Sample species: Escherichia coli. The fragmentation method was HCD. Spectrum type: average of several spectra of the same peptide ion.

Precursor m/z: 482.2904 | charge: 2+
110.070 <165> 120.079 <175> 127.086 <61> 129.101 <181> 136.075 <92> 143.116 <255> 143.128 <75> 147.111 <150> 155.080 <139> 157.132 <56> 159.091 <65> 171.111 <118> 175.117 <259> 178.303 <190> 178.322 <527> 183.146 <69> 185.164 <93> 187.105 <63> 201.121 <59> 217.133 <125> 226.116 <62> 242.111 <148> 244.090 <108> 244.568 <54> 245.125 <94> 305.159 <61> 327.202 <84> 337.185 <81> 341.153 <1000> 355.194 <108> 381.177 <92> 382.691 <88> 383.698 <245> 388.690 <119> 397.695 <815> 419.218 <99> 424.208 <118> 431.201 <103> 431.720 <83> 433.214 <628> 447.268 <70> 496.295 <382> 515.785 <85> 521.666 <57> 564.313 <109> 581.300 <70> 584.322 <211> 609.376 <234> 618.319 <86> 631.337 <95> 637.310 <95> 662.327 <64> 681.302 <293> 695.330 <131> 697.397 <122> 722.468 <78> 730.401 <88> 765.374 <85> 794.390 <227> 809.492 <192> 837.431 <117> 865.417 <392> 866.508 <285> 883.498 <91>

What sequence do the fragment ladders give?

For the precursor at m/z 482.2904 in charge state 2+, the neutral mass is 962.566 Da.

y ions, from the C-terminus, starting at water plus a proton (19.018):
y1 175.117: +156.099 = R
y(n) 496.295: +321.178 = a gap (residues unknown)
y(n) 609.376: +113.081 = L/I
y(n) 809.492: +200.116 = possibly L/I + S, or T + V (order not shown)
y(n) 866.508: +57.016 = G
Going from the last y ion to the whole peptide (MH+): 97.07 = P

Starting from a proton (1.007), the b series reads from the N-terminus:
b2 155.080: +154.073 = possibly G + P (order not shown)
b3 242.111: +87.031 = S
b4 355.194: +113.083 = L/I

Result: PGSLL<gap 321.178>R, incomplete where a mass is shown. L is written for L/I.

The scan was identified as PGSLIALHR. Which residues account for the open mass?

321.178 Da is ALH, whose residues add up to 321.180.
Its calculated mass is 962.566 Da, and the precursor gives 962.566.

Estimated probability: 0.99
Peak assignments: {"110.070": "imm. H", "127.086": "a2", "155.080": "b2", "175.117": "y1", "242.111": "b3", "327.202": "a4", "337.185": "b4-H2O", "355.194": "b4", "496.295": "y4", "609.376": "y5", "809.492": "y7", "866.508": "y8"}